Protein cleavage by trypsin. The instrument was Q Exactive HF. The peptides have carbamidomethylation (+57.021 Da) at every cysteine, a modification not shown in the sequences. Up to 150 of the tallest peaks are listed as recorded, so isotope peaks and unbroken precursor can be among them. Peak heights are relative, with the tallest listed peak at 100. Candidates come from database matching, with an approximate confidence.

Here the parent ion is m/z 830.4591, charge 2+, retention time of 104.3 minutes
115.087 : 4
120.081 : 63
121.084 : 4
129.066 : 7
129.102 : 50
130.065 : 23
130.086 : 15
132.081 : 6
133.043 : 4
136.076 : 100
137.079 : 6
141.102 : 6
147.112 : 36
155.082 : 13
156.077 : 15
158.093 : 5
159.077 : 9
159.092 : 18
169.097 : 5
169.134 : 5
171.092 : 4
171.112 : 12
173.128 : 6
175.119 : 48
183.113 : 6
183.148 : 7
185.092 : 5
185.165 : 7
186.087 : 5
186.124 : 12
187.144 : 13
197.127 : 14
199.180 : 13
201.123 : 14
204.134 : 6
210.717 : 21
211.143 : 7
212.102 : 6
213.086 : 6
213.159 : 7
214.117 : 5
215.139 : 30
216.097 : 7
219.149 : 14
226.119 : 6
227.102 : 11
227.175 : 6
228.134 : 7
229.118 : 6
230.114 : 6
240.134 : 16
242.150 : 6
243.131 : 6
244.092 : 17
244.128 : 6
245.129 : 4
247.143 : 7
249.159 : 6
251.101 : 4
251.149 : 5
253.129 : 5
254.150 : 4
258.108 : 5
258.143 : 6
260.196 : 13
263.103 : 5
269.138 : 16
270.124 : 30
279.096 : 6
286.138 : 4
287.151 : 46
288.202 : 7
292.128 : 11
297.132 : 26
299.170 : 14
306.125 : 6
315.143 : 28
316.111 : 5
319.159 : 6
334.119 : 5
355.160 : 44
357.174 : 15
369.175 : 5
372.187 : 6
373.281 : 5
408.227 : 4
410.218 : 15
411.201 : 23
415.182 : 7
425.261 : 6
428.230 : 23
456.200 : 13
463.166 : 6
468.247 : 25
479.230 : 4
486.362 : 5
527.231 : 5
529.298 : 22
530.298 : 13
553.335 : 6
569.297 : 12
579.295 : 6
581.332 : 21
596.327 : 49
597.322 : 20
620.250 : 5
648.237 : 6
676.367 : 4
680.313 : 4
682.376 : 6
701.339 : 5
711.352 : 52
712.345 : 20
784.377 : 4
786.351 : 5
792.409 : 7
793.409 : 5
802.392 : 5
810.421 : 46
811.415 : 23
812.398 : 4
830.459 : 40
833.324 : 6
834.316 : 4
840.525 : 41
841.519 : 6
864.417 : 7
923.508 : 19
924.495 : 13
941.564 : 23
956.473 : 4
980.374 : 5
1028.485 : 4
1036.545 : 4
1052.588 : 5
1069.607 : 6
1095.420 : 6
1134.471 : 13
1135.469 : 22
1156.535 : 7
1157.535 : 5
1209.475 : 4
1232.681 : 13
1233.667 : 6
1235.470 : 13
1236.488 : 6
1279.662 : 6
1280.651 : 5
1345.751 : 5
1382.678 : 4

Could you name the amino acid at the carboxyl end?
Lysine, i.e. K.

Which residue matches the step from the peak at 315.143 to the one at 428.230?
The residue mass of leucine or isoleucine (L/I) is 113.084, which matches the gap of 113.087.

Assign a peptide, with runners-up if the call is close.
QWLYQTPEQILIK, 99%

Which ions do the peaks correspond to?
136.076 [imm Y] | 129.102 [y1-H2O] | 287.151 [a2] | 355.160 [internal-PEQ] | 840.525 [y7] | 830.459 [precursor++] | 147.112 [y1] | 315.143 [b2] | 297.132 [b2-H2O] | 468.247 [internal-PEQI] | 941.564 [y8] | 411.201 [b3-NH3] | 428.230 [b3] | 581.332 [internal-PEQIL] | 159.092 [imm W] | 130.086 [y1-NH3] | 410.218 [b3-H2O] | 1232.681 [y10] | 260.196 [y2] | 1156.535 [b9-H2O] | 137.079 [imm Y isotope] | 1069.607 [y9] | 486.362 [y4] | 1345.751 [y11] | 373.281 [y3] | 1052.588 [y9-NH3] | 701.339 [b5-H2O] | 802.392 [b6-H2O] | 1157.535 [b9-H2O isotope] | 1028.485 [b8-H2O]

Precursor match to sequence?
Calc. m/z 830.4589, error +0.3 ppm.